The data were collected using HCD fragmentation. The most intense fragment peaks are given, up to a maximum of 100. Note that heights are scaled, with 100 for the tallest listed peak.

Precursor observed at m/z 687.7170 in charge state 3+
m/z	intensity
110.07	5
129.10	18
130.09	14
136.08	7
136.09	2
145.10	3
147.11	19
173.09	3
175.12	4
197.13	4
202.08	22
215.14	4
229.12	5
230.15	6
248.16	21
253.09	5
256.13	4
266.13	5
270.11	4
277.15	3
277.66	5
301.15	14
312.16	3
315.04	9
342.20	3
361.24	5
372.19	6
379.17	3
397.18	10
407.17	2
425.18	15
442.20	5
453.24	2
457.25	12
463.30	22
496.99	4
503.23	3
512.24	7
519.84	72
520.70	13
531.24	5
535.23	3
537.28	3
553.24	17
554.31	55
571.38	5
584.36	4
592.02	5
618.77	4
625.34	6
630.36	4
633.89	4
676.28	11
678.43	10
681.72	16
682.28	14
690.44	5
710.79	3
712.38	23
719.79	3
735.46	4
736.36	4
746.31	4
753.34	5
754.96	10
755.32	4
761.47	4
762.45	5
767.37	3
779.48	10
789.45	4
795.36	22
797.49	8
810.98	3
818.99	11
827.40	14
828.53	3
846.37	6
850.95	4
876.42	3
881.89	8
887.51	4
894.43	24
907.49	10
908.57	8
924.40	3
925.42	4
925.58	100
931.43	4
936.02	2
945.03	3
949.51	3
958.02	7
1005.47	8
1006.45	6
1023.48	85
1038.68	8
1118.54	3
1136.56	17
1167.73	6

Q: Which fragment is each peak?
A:
m/z 147.11: y1 +K
m/z 248.16: y2 +T
m/z 361.24: y3 +L
m/z 571.38: y5 +PL
m/z 828.53: y7 +TR
m/z 925.58: y8 +P
m/z 463.30: y8^2
m/z 519.84: y9^2 +I
m/z 584.36: y10^2 +E
m/z 633.89: y11^2 +V
m/z 690.44: y12^2 +L
m/z 754.96: y13^2 +E
m/z 818.99: y14^2 +Q
m/z 887.51: y15^2 +H
m/z 592.02: y15^3
m/z 945.03: y16^2 +D
m/z 630.36: y16^3
m/z 173.09: b2 +AT
m/z 425.18: b4 +DH
m/z 553.24: b5 +Q
m/z 682.28: b6 +E
m/z 795.36: b7 +L
m/z 894.43: b8 +V
m/z 1023.48: b9 +E
m/z 512.24: b9^2
m/z 1136.56: b10 +I
m/z 850.95: b15^2
m/z 907.49: b16^2 +L
m/z 958.02: b17^2 +T
m/z 129.10: y1-H2O
m/z 130.09: y1-NH3
m/z 230.15: y2-H2O
m/z 936.02: y16-H2O^2
m/z 270.11: b3-H2O
m/z 407.17: b4-H2O
m/z 535.23: b5-H2O
m/z 876.42: b8-H2O
m/z 1005.47: b9-H2O
m/z 1006.45: b9-NH3
m/z 503.23: b9-H2O^2
m/z 949.51: b17-NH3^2
m/z 145.10: a2
m/z 397.18: a4
m/z 767.37: a7
m/z 681.72: p-H2O^3
m/z 197.13: int. LT-H2O
m/z 215.14: int. LT
m/z 229.12: int. VE
m/z 253.09: int. DH
m/z 266.13: int. HQ
m/z 342.20: int. ELV
m/z 678.43: int. PTRPLL
m/z 110.07: H immonium

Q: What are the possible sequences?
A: ATDHQELVEIPTRPLLTK (prob. 99%)